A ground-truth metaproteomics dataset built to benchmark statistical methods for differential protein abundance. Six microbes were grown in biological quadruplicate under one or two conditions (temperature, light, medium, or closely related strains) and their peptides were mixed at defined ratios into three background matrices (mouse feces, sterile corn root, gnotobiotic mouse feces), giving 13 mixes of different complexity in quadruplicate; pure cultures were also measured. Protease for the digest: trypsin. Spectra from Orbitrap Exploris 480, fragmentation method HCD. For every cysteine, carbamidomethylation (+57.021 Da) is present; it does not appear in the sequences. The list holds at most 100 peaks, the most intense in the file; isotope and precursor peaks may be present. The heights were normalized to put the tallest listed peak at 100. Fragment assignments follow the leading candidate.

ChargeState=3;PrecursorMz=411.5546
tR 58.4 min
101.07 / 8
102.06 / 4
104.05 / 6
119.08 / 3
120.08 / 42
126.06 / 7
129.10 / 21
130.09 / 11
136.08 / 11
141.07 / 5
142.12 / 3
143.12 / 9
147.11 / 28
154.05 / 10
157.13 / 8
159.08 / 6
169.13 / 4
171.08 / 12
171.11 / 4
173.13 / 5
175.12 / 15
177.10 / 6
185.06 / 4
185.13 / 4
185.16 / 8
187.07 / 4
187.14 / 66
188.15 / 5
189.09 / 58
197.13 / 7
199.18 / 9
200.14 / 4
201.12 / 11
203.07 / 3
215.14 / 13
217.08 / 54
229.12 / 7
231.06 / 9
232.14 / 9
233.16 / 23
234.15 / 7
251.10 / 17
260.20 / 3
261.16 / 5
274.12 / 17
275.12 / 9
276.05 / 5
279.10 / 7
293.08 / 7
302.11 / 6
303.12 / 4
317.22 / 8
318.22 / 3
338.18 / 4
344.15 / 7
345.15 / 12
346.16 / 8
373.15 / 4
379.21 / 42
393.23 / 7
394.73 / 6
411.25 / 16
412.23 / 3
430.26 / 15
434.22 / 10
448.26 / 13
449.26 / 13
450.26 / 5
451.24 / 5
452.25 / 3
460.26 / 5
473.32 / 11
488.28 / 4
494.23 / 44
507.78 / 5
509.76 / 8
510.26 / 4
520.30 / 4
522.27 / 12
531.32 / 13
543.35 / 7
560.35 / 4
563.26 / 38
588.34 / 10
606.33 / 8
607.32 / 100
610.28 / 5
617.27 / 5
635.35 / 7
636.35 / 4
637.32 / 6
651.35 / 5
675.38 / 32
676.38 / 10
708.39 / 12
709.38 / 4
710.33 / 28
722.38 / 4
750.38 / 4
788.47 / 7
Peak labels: y1 +K at 147.11, y4 +IRG at 473.32, y5 +D at 588.34, y6 +S at 675.38, y7 +L at 788.47, y7++ at 394.73, y8++ +D at 452.25, y9++ +D at 509.76, b2 +TL at 215.14, y1-H2O at 129.10, y1-NH3 at 130.09, b2-H2O at 197.13, a2 at 187.14, a2 isotope at 188.15, y9++ isotope at 510.26, y6 isotope at 676.38
Proposed peptide: TLDDLSDIRGK, 0.50; TLDDLSDLRGK, 0.50
These differ only by I and L, which have the same mass.
Precursor neutral mass: 1231.642 Da